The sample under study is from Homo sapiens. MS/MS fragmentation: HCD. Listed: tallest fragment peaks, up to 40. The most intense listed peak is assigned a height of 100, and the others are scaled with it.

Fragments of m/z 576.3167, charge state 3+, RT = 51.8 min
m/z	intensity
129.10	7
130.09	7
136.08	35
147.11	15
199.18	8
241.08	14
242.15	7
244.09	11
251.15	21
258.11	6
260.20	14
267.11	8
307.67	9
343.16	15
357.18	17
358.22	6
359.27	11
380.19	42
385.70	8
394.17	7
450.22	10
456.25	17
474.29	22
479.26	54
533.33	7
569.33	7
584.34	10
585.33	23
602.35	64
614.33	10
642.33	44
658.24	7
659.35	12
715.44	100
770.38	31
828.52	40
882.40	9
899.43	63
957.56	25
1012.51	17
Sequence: IHEVYQELIQDVLK (confidence 99%)
Modified residues: none
Precursor mass error: -1.1 ppm
Explained intensity: 92%
Taxon: Homo sapiens
Residues the ladder does not order: I1-H2
Peak labels:
147.11 y1
260.20 y2
359.27 y3
474.29 y4
602.35 y5
715.44 y6
358.22 y6^2
828.52 y7
957.56 y8
251.15 b2
380.19 b3
479.26 b4
642.33 b5
770.38 b6
385.70 b6^2
899.43 b7
450.22 b7^2
1012.51 b8
129.10 y1-18
130.09 y1-17
584.34 y5-18
585.33 y5-17
882.40 b7-17
614.33 a5
242.15 internal IQ
244.09 internal QD
258.11 internal QE
267.11 internal HE
343.16 internal QDV
357.18 internal IQD
456.25 internal IQDV
136.08 imm. Y